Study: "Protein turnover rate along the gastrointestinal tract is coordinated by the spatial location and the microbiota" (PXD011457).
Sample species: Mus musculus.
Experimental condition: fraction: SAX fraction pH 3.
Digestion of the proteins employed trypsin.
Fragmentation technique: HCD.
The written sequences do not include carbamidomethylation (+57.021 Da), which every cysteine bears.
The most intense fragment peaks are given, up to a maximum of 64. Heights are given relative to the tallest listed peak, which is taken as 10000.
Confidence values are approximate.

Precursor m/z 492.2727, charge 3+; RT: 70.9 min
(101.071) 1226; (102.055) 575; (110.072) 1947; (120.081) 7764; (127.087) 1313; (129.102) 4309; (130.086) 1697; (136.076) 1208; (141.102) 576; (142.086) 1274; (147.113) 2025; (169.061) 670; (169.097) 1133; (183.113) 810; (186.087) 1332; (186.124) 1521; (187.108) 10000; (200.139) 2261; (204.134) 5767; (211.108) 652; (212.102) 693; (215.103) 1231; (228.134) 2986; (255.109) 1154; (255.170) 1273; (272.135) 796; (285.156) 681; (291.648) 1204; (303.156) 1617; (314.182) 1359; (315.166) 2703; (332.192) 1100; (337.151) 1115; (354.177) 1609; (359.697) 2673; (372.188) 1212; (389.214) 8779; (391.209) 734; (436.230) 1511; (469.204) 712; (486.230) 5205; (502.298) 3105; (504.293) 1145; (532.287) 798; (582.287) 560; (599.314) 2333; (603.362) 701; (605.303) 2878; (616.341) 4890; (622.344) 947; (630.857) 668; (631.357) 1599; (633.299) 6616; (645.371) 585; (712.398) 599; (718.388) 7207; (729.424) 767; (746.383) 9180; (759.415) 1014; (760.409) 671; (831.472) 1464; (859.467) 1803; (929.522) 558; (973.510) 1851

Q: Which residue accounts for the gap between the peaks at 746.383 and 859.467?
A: Gap 113.084: leucine or isoleucine (L/I), residue mass 113.084.

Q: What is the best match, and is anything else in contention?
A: DVDRFLINLGQGK, almost certain

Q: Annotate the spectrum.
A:
147.113 y1
204.134 y2
332.192 y3
389.214 y4
502.298 y5
616.341 y6
729.424 y7
630.857 y11²⁺
215.103 b2
486.230 b4
633.299 b5
746.383 b6
859.467 b7
973.510 b8
129.102 y1-H2O
130.086 y1-NH3
186.124 y2-H2O
314.182 y3-H2O
315.166 y3-NH3
372.188 y4-NH3
599.314 y6-NH3
712.398 y7-NH3
622.344 y11-NH3²⁺
469.204 b4-NH3
187.108 a2
605.303 a5
718.388 a6
831.472 a7
186.087 int. GQ
200.139 int. IN-CO
228.134 int. IN
272.135 int. DR
285.156 int. NLG
532.287 int. DRFL
101.071 imm(Q)
120.081 imm(F)

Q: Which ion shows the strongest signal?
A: The peak at m/z 187.108 is the ion a2, which here means the first 2 residues (DV), charge 1+, minus CO.